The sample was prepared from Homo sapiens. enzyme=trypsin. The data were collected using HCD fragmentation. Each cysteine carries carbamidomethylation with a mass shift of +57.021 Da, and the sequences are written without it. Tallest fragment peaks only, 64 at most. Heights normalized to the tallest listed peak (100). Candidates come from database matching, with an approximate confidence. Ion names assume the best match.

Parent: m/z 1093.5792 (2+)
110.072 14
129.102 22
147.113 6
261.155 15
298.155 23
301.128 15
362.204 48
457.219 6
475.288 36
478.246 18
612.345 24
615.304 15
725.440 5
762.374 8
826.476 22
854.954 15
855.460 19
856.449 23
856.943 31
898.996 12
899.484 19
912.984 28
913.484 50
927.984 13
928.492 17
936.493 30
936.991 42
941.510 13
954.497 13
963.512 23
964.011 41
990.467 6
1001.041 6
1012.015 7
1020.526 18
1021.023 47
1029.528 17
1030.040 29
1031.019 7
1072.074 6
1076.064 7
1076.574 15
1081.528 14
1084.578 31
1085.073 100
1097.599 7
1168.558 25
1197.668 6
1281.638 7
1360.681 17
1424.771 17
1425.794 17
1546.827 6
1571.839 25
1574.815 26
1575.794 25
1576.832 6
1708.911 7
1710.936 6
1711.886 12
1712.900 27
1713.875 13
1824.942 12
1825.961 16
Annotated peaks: 147.113 (y1); 261.155 (y2); 362.204 (y3); 475.288 (y4); 612.345 (y5); 725.440 (y6); 826.476 (y7); 941.510 (y8); 1097.599 (y9); 1424.771 (y12); 1571.839 (y13); 1708.911 (y14); 854.954 (y14 2+); 936.493 (y15 2+); 478.246 (b3); 615.304 (b4); 762.374 (b5); 990.467 (b7); 1360.681 (b10); 1574.815 (b12); 1711.886 (b13); 856.449 (b13 2+); 1824.942 (b14); 912.984 (b14 2+); 963.512 (b15 2+); 1020.526 (b16 2+); 129.102 (y1-H2O); 927.984 (y15-NH3 2+); 298.155 (b2-NH3); 954.497 (b15-H2O 2+); 1012.015 (b16-NH3 2+); 1546.827 (a12); 1084.578 (p-H2O 2+); 1085.073 (p-NH3 2+); 301.128 (internal YH); 110.072 (H immonium); 855.460 (y14 2+ 13C); 856.943 (b13 2+ 13C); 913.484 (b14 2+ 13C); 928.492 (y15-NH3 2+ 13C); 936.991 (y15 2+ 13C); 964.011 (b15 2+ 13C); 1825.961 (b14 13C)
Assignment: WKYHFEVVRDTLHLTNK, 0.98
Mods: none
Formula: C102H152N28O26
Precursor error: +0.3 ppm
Explained intensity: 75%
Cleavages seen: 14 of 16
Protein match: Beta-1,3-galactosyl-O-glycosyl-glycoprotein beta-1,6-N-acetylglucosaminyltransferase 3 (GCNT3, O95395)
Protein's organism: Homo sapiens
Stretches of unproven order: W1-K2, E6-V7